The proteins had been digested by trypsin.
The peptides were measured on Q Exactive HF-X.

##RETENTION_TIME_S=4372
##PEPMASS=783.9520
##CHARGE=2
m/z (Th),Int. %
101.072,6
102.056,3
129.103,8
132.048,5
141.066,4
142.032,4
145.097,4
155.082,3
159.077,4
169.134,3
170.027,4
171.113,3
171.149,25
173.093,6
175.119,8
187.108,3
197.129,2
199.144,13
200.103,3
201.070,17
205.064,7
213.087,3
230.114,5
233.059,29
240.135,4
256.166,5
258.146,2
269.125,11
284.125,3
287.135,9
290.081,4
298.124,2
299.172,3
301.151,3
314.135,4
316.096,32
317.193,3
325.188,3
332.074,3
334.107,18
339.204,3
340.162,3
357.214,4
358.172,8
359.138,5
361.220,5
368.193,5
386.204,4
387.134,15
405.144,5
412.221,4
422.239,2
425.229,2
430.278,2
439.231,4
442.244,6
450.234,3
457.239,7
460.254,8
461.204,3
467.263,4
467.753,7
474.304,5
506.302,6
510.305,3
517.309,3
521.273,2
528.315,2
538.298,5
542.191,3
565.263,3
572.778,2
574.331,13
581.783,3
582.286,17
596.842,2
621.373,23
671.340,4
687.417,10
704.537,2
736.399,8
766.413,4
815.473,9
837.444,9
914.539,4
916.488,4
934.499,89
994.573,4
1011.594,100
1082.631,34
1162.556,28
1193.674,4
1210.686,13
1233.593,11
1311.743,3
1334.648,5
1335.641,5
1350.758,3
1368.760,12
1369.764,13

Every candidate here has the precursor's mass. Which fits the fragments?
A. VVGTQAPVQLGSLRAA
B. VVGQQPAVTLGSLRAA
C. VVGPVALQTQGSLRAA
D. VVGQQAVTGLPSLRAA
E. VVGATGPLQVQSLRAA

VVGTQAPVQLGSLRAA, candidate A.

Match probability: 0.99
What each peak is: 101.072: imm(Q), 171.149: a2, 199.144: b2, 240.135: internal VGT-H2O, 256.166: b3, 258.146: internal VGT, 269.125: internal GTQ-H2O, 287.135: internal GTQ, 299.172: internal QLG, 301.151: internal TQA, 317.193: y3, 325.188: internal PVQ, 339.204: b4-H2O, 357.214: b4, 358.172: internal GTQA, 386.204: internal VGTQ, 430.278: y4, 467.263: b5-H2O, 506.302: y10++, 517.309: y5, 538.298: b6-H2O, 574.331: y6, 596.842: y12-H2O++, 687.417: y7, 815.473: y8, 914.539: y9, 994.573: y10-NH3, 1011.594: y10, 1082.631: y11, 1193.674: y12-NH3, 1210.686: y12, 1311.743: y13, 1350.758: y14-H2O, 1368.760: y14, 1369.764: y14 isotope